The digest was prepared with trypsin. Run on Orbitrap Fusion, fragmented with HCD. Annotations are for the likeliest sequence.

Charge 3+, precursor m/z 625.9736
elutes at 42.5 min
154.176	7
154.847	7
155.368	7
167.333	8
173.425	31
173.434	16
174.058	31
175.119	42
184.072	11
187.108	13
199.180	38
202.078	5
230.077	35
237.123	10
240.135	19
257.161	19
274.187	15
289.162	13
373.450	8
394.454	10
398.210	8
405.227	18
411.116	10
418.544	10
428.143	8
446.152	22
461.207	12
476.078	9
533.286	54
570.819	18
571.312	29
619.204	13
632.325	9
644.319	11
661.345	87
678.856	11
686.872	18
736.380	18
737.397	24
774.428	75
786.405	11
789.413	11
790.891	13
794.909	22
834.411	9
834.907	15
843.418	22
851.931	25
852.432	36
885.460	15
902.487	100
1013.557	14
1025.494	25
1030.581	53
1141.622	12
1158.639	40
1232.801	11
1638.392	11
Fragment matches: 175.119 (y(1) +R) | 274.187 (y(2) +V) | 405.227 (y(3) +M) | 533.286 (y(4) +Q) | 661.345 (y(5) +Q) | 774.428 (y(6) +I) | 902.487 (y(7) +Q) | 1030.581 (y(8) +K) | 1158.639 (y(9) +Q) | 686.872 (y(11)++ +DV) | 737.397 (y(12)++ +T) | 794.909 (y(13)++ +D) | 851.931 (y(14)++ +N) | 174.058 (b(1) +(ac)-M) | 619.204 (b(5)) | 257.161 (y(2)-NH3) | 644.319 (y(5)-NH3) | 885.460 (y(7)-NH3) | 1013.557 (y(8)-NH3) | 1141.622 (y(9)-NH3) | 571.312 (y(9)-NH3++) | 843.418 (y(14)-NH3++) | 230.077 (int ND) | 446.152 (int NDTD) | 852.432 (y(14)++ iso1)
ID: (ac)-MNDTDVQKQIQQMVR - 99%
Monoisotopic mass: 1874.8979 Da | Error: +0.6 ppm | Matched intensity: 66% | Backbone bonds with an ion: 14 of 14 | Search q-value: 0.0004 | Measured neutral mass: 1874.899 Da